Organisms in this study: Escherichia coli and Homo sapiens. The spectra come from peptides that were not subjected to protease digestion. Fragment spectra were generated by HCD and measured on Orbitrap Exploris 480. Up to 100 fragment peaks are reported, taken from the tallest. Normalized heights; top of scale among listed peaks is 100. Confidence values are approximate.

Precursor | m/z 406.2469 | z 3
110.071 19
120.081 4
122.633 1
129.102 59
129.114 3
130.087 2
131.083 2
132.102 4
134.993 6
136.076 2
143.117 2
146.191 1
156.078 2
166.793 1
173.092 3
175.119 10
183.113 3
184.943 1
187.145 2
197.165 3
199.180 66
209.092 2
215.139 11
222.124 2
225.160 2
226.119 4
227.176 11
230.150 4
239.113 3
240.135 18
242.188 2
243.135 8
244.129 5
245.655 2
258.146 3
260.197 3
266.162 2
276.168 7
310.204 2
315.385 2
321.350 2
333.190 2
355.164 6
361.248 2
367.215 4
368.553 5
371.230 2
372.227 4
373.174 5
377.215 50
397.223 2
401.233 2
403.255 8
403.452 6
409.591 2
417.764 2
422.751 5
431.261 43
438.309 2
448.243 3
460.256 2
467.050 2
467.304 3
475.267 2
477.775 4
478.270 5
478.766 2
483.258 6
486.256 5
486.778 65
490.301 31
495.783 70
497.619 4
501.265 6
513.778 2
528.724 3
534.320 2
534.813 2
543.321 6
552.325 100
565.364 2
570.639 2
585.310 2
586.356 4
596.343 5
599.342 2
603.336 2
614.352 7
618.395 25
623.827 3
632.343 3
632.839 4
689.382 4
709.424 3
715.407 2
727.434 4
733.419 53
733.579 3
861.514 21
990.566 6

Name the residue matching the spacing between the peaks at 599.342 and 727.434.
They sit 128.092 apart, and that matches lysine (K) (residue mass 128.095).

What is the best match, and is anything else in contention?
1. IIEKDKITTR [0.99]

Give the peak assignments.
175.119 is y1 | 276.168 is y2 | 377.215 is y3 | 490.301 is y4 | 245.655 is y4^2 | 618.395 is y5 | 733.419 is y6 | 367.215 is y6^2 | 861.514 is y7 | 431.261 is y7^2 | 990.566 is y8 | 495.783 is y8^2 | 552.325 is y9^2 | 368.553 is y9^3 | 227.176 is b2 | 599.342 is b5 | 727.434 is b6 | 715.407 is y6-18 | 422.751 is y7-17^2 | 486.778 is y8-18^2 | 543.321 is y9-18^2 | 709.424 is b6-18 | 199.180 is a2 | 187.145 is internal-IT-28 | 215.139 is internal-IT | 230.150 is internal-EK-28 | 240.135 is internal-EK-18 | 242.188 is internal-KI | 243.135 is internal-IE | 244.129 is internal-KD | 258.146 is internal-EK | 355.164 is internal-EKD-18 | 371.230 is internal-IEK | 372.227 is internal-KDK | 373.174 is internal-EKD | 486.256 is internal-IEKD | 501.265 is internal-EKDK | 129.114 is immonium R